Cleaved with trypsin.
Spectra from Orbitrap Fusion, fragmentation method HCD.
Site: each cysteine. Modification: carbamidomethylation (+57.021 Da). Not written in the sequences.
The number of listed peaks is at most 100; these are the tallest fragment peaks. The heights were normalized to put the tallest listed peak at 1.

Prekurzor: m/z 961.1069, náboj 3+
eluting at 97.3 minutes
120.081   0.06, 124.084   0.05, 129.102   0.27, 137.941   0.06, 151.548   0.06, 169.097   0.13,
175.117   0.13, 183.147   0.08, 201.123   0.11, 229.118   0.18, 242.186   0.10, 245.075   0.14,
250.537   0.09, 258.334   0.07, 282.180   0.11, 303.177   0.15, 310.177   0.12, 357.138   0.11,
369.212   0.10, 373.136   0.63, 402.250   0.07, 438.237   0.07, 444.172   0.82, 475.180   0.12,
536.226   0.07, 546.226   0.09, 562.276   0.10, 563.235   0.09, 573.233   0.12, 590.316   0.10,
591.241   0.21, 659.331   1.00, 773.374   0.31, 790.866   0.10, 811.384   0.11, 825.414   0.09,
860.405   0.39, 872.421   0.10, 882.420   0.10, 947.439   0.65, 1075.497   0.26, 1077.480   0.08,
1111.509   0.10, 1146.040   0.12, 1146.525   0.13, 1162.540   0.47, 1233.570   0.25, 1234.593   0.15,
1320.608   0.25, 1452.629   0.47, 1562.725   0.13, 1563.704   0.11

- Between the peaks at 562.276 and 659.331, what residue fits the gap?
  A gap of 97.055 fits proline (P), residue mass 97.053.

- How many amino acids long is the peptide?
  Peptide length = 27 residues.

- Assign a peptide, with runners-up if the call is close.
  {"DEQAFPALSSSSVNQSASQSSNPCVQR": "99%"}

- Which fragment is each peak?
  120.08: imm F
169.10: internal PA
175.12: y1
201.12: internal LS
245.08: b2
282.18: internal PAL
303.18: y2
369.21: internal PALS
373.14: b3
402.25: y3
444.17: b4
562.28: y4
573.23: b5-H2O
591.24: b5
659.33: y5
773.37: y6
860.41: y7
872.42: b8
947.44: y8
1075.50: y9
1146.04: y22++
1162.54: y10
1233.57: y11
1320.61: y12
1562.73: y14